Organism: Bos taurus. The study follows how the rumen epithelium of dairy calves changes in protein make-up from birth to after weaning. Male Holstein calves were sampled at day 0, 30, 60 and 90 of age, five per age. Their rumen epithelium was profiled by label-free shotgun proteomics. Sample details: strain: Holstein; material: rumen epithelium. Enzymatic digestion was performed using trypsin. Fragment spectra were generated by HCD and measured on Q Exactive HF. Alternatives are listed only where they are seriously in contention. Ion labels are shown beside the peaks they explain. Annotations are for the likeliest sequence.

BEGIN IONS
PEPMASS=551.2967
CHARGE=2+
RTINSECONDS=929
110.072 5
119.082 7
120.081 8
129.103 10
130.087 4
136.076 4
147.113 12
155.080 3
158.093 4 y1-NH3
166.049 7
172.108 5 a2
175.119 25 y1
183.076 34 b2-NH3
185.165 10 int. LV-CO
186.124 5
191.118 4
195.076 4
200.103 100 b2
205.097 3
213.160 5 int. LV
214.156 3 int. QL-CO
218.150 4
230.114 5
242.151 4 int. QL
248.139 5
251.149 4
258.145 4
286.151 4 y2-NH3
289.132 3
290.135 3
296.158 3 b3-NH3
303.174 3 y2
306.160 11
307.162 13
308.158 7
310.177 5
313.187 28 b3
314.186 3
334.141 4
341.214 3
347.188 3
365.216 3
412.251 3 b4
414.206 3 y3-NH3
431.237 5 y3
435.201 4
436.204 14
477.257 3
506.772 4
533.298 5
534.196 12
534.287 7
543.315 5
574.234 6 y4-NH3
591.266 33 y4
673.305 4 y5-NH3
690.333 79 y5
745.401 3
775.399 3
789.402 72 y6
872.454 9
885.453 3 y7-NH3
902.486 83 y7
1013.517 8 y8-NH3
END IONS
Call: AQLVVC[+57.0215]QQR - 99%
Mods: carbamidomethylation on C6 | Molecular formula: C45H80N16O14S | Precursor error: +2.5 ppm | Share of listed intensity explained: 70% | Source protein: Peptidyl-prolyl cis-trans isomerase FKBP4 (FKBP4, Q9TRY0) | Position in protein: 391-399 | Species: Bos taurus